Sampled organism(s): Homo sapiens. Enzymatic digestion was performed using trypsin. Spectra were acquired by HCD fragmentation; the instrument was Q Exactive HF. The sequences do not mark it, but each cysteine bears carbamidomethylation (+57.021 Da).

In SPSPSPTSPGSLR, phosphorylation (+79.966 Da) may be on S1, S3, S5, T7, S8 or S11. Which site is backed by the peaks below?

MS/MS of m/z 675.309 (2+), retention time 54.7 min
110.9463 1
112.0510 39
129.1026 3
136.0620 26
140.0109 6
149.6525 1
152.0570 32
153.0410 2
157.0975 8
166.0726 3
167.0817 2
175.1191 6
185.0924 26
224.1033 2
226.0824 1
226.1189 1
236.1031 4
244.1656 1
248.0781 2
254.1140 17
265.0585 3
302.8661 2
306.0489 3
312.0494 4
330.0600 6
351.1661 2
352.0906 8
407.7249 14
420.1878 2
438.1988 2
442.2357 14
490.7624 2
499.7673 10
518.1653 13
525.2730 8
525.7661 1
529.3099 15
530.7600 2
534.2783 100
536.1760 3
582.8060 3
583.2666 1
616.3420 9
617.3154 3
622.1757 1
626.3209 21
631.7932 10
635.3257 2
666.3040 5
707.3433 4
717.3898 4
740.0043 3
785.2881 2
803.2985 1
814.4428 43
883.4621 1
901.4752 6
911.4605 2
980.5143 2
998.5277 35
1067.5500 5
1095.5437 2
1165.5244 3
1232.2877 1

Placement on S3 fits b2 at 185.0924, y12++ at 631.7932 and y11 at 1165.5244; placement on S1 does not. Evidence: b3 at 352.0906, y10++ at 499.7673 and y10 at 998.5277. Fits S3. Does not fit S5. With the modification on S3 there is a fit to y8++ at 407.7249, y8 at 814.4428 and y10 at 998.5277; with it on T7 there is not. Result: site S3, SPS(+79.97)PSPTSPGSLR.

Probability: 99%
Identified fragments: 534.2783 y11-H3PO4++, 814.4428 y8, 998.5277 y10, 185.0924 b2, 626.3209 precursor-H3PO4++, 254.1140 b3-H3PO4, 529.3099 y5, 442.2357 y9-H2O++, 407.7249 y8++, 518.1653 b5-H2O, 499.7673 y10++, 631.7932 y12++, 616.3420 y6, 352.0906 b3, 157.0975 a2, 175.1191 y1, 901.4752 y9, 666.3040 precursor-H2O++, 1067.5500 y11-H3PO4, 717.3898 y7, 582.8060 y12-H3PO4++, 1165.5244 y11, 265.0585 PS(+79.97) internal, 536.1760 b5, 167.0817 b2-H2O, 438.1988 b5-H3PO4, 490.7624 y10-H2O++, 351.1661 b4-H3PO4, 980.5143 y10-H2O, 583.2666 y11++, 883.4621 y9-H2O, 803.2985 b8-H2O